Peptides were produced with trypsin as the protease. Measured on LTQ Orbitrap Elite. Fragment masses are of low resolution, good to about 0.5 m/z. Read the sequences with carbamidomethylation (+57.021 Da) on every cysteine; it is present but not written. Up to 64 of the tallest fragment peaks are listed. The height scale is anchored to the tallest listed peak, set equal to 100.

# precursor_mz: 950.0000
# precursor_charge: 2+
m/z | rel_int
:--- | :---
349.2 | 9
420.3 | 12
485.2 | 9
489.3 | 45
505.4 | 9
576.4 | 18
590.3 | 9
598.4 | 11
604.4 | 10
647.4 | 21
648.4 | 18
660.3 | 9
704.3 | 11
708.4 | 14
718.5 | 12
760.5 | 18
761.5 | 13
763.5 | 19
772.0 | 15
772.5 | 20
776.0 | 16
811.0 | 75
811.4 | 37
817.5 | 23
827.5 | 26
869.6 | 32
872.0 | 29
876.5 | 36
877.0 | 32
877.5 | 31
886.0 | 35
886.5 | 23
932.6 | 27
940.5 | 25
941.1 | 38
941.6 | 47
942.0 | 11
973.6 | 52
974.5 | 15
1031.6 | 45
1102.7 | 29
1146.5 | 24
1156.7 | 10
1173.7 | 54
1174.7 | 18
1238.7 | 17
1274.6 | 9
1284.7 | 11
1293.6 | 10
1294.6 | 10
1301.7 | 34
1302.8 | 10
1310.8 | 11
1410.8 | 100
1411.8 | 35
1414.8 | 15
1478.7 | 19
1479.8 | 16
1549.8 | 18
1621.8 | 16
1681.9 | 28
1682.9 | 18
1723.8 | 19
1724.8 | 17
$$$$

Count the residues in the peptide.
19 residues long.

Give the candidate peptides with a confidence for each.
GVAEQLQAEGVRGDTGIAK
Chance of being right: 99%
Alternatives: none in contention

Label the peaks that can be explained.
1410.8: b14; 1173.7: y12; 973.6: y10; 489.3: y5; 941.1: precursor-18^2+; 1411.8: b14 isotope; 1301.7: y13; 877.0: b18^2+; 872.0: y17^2+; 1102.7: y11; 1681.9: b17; 827.5: y16-18^2+; 817.5: y8; 1682.9: b17 isotope; 1174.7: y12 isotope; 1238.7: b12; 772.0: y15^2+; 1414.8: y14; 974.5: y10 isotope; 708.4: b7-18; 1284.7: y13-17; 598.4: b6; 1302.8: y13 isotope; 1156.7: y12-17; 604.4: y6; 485.2: b5

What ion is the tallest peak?
m/z: 1410.8 | Ion: b14 | Description: the first 14 residues (GVAEQLQAEGVRGD), charge 1+

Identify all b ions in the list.
b5, b6, b12, b14, b17 and b18.